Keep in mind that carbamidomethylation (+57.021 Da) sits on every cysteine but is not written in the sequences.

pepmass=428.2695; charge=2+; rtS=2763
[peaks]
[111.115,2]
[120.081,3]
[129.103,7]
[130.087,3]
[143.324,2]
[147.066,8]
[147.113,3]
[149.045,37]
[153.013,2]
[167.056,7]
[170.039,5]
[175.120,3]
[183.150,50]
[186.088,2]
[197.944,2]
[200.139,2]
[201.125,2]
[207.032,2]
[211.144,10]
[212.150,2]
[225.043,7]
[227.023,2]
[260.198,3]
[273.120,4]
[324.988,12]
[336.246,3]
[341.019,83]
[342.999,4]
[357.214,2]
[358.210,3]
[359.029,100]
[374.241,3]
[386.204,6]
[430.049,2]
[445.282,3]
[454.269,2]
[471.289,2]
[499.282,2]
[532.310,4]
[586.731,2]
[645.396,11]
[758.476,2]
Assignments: 147.113 is y1 +K | 260.198 is y2 +I | 374.241 is y3 +N | 445.282 is y4 +A | 532.310 is y5 +S | 645.396 is y6 +L | 758.476 is y7 +I | 211.144 is b2 +PI | 129.103 is y1-H2O | 130.087 is y1-NH3 | 357.214 is y3-NH3 | 183.150 is a2 | 273.120 is internal-SAN | 386.204 is internal-LSAN | 212.150 is b2 M+1
Assignment: PILSANIK
Probability: 0.98
Modified residues: none | Error: +2.2 ppm | Matched intensity: 27% | Bonds covered: 7 of 7 | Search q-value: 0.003 | Taxon: Homo sapiens | Measured neutral mass: 854.524 Da | Termini: one end was not made by the enzyme

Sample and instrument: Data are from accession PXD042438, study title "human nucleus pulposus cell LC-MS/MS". Organism of origin: Homo sapiens. Sample details: material: nucleus pulposus cells; extract: co-immunoprecipitate, SDS-PAGE in-gel digest. For digestion, trypsin was used. Acquisition details: instrument Q Exactive, fragmentation HCD.